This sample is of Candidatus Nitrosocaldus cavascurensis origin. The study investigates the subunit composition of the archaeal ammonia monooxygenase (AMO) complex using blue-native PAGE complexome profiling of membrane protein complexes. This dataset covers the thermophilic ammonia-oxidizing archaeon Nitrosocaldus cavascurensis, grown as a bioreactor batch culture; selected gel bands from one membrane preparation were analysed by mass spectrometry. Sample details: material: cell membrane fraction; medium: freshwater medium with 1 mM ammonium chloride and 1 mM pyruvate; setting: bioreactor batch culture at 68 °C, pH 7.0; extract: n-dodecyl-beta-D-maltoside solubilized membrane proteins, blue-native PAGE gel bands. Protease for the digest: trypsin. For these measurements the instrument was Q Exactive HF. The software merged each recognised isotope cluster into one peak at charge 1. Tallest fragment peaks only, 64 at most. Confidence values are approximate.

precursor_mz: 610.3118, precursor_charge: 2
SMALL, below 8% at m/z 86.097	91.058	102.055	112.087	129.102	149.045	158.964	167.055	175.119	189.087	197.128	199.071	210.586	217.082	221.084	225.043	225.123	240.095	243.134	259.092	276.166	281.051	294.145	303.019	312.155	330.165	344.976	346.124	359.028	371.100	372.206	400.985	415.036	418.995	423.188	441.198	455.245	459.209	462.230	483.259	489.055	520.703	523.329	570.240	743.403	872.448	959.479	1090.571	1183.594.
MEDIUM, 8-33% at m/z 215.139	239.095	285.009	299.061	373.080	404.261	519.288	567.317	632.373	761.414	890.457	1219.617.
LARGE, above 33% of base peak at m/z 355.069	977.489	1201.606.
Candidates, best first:
1) ELSEEIDKTR (confidence 99%)
Mods: none | Mass error: -0.1 ppm | From protein: TPR repeat protein (NCAV_0407, A0A2K5APM4) | Precursor neutral mass: 1218.609 Da | Order taken from the database: none
Annotated peaks:
86.097 → imm. L/I
102.055 → a(1)
112.087 → imm. R-NH3
175.119 → y(1)
215.139 → a(2)
225.123 → b(2)-H2O
243.134 → b(2)
276.166 → y(2)
312.155 → b(3)-H2O
330.165 → b(3)
346.124 → internal SEE
372.206 → y(6)-H2O++
404.261 → y(3)
441.198 → b(4)-H2O
459.209 → b(4)
519.288 → y(4)
570.240 → b(5)-H2O
632.373 → y(5)
743.403 → y(6)-H2O
761.414 → y(6)
872.448 → y(7)-H2O
890.457 → y(7)
959.479 → y(8)-H2O
977.489 → y(8)
1090.571 → y(9)
1219.617 → parent